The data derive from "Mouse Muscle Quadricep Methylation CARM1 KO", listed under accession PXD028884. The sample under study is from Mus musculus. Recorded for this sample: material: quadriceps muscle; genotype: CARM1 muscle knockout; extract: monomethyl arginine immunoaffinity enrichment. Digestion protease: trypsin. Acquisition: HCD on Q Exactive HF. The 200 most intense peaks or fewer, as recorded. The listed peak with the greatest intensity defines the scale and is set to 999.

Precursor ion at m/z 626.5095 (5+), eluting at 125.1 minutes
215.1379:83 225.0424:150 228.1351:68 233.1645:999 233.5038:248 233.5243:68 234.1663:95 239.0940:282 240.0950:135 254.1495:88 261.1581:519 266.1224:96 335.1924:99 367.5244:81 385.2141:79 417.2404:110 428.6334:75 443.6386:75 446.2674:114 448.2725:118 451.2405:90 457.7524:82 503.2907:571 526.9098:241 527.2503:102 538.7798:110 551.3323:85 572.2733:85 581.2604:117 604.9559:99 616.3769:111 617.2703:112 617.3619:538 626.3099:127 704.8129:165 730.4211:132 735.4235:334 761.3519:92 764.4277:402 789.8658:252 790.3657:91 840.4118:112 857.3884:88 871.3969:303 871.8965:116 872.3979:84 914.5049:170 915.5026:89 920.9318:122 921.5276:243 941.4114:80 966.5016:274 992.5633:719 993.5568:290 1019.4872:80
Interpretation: KAGH[Carbamidomethyl]PFM[Oxidation]WNEHLGYVLTC[Carbamidomethyl]PSNLGTGLR
Posterior probability: 0.20
Alternative assignments: [Carbamidomethyl]-KAGHPFM[Oxidation]WNEHLGYVLTC[Carbamidomethyl]PSNLGTGLR (prob. 0.10); K[Carbamidomethyl]AGHPFM[Oxidation]WNEHLGYVLTC[Carbamidomethyl]PSNLGTGLR (prob. 0.05)
The peaks do not settle the modification site.
Labelled peaks for the first candidate:
y4	446.2674
b4	451.2405
y9²⁺	457.7524
y5	503.2907
b13³⁺	526.9098
b14³⁺	581.2604
y6	616.3769
b11²⁺	704.8129
y7	730.4211
b12²⁺	761.3519
b13²⁺	789.8658
b13²⁺+i	790.3657
b14²⁺	871.3969
b14²⁺+i	871.8965
b14²⁺+2i	872.3979
y9	914.5049
y9+i	915.5026
b15²⁺	920.9318
b17-NH3²⁺	1019.4872